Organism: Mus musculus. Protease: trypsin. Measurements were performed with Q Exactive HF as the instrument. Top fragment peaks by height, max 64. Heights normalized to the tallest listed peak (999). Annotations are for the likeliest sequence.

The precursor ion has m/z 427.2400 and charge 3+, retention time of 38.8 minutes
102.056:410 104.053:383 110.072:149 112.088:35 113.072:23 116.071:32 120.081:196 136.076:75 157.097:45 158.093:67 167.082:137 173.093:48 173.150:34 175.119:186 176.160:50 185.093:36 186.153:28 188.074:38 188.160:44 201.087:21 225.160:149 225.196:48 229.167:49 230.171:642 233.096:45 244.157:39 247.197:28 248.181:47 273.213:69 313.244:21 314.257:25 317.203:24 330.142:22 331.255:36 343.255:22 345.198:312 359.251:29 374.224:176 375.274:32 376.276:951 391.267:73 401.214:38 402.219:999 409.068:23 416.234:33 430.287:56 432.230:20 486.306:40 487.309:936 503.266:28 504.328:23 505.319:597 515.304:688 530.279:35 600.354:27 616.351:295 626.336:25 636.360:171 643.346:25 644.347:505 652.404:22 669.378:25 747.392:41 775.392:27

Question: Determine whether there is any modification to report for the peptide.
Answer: Affirmative: a TMT 6/10/11-plex tag on the N-terminus and a TMT 6/10/11-plex tag on K7.

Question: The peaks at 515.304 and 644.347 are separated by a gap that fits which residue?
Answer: gap=129.043; residue=glutamate (E); residue mass=129.043

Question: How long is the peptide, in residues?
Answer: The peptide has 7 residues.

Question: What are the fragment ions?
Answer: immonium E at 102.056 | immonium M at 104.053 | intact tag at 230.171 | y2-18^2 at 244.157 | a1 at 317.203 | b1 at 345.198 | y1-17 at 359.251 | a2 at 374.224 | y1 at 376.276 | b2 at 402.219 | a3 at 487.309 | y2 at 505.319 | b3 at 515.304 | a4 at 616.351 | b4-18 at 626.336 | y3 at 636.360 | b4 at 644.347 | y4-18 at 747.392 | b5 at 775.392

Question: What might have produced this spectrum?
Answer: [TMT6plex]-DGLEMEK[TMT6plex]
Match confidence: near certain, 99%
Other candidates: n/a

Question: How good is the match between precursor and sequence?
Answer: Using the theoretical m/z of 427.2371, one obtains an error of +6.7 ppm.

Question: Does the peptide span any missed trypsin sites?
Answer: None present.